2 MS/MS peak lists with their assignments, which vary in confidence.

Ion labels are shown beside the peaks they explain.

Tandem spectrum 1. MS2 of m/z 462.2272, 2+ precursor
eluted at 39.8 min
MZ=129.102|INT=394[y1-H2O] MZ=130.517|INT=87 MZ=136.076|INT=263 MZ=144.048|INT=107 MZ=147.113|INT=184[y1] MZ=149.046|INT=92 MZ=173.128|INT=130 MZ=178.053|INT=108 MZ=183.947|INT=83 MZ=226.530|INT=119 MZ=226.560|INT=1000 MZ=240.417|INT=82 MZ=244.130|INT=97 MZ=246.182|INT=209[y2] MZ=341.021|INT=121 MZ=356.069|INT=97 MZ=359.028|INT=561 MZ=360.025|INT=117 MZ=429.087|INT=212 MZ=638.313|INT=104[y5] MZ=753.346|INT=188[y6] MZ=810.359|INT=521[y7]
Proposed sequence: LGDSW(+3.99)DVK
Match confidence: probable
Molecular formula: C40H62N10O15 | Bond coverage: 5 of 7 | Observed mass: 922.440 Da

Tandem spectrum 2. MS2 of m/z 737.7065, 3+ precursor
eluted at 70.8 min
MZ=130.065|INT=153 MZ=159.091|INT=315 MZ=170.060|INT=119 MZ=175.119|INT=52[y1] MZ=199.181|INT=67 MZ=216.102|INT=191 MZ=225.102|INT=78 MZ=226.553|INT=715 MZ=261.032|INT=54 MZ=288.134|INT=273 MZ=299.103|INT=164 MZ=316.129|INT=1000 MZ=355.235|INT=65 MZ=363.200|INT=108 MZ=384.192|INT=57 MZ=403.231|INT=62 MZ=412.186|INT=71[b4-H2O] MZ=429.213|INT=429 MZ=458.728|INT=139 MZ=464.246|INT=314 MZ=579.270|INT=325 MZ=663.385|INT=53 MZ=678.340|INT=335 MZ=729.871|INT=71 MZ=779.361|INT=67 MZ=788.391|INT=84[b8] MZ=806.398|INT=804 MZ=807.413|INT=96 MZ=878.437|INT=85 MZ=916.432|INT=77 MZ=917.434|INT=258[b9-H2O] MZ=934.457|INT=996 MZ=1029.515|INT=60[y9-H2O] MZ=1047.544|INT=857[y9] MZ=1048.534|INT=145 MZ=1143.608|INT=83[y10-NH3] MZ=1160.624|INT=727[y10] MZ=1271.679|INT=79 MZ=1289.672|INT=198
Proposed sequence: DQVSVATSFDITDENIATKR at M+1
Match confidence: likely
Close rivals: LGEHNIDVLEGNEQFINAAK, unlikely
Observed mass: 2210.098 Da (M+1 peak)

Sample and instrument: The sample was digested using trypsin. Acquisition instrument: Orbitrap Exploris 480.